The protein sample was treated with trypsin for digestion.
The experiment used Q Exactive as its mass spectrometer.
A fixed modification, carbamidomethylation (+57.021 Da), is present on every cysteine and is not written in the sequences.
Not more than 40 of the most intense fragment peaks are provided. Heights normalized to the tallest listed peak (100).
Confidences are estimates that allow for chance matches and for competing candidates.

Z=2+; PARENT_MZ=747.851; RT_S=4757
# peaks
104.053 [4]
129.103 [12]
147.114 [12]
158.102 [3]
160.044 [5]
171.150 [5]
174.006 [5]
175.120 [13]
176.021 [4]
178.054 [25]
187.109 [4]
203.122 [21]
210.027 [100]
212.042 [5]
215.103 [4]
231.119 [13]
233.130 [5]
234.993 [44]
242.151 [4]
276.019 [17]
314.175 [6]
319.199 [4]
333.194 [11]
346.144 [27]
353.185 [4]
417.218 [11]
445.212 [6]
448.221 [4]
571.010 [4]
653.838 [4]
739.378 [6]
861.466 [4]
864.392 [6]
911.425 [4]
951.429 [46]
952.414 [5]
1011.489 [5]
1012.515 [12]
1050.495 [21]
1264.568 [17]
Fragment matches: {"951.429": "y_8", "346.144": "b_3", "1050.495": "y_9", "203.122": "a_2", "1264.568": "y_11", "175.120": "y_1", "231.119": "b_2", "417.218": "a_4", "314.175": "internal VDV", "864.392": "y_7", "445.212": "b_4", "104.053": "imm. M"}
Call: MVDVVSCDEATLR, 0.99
Monoisotopic mass: 1493.6854 Da
Backbone bonds with an ion: 6 of 12
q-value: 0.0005
Neutral mass: 1493.687 Da
Residues whose order the peaks leave open: M1-V2, C7-L12